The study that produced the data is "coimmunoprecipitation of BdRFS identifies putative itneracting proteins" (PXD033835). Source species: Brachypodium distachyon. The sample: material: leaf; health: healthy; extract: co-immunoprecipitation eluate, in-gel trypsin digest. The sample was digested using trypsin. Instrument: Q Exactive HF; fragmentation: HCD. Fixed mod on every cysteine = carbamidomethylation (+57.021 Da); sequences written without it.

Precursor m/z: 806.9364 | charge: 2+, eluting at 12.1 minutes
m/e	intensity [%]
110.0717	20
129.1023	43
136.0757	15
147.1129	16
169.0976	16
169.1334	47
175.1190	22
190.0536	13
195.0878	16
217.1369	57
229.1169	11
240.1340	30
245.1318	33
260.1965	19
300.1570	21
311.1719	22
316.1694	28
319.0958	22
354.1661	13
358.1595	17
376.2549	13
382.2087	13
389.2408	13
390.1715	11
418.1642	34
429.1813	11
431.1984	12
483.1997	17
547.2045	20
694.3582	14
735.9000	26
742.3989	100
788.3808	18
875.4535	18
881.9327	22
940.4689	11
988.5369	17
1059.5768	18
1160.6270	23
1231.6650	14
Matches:
- AAPAAATALTQDDLKR | 99%
PTMs: none
Calculated monoisotopic mass: 1611.8580 Da
Precursor error: +0.1 ppm
Intensity explained: 22%
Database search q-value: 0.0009
From protein: ribose-5-phosphate isomerase (LOC100840549, I1H368)
Protein positions: 38-53
Measured neutral mass: 1611.858 Da
Peptide ends: one end was not made by the enzyme
Interpreted peaks:
240.13 b3
735.90 y14^2
1160.63 y10
311.17 b4
175.12 y1
1059.58 y9
875.45 y7
988.54 y8
1231.67 y11
382.21 b5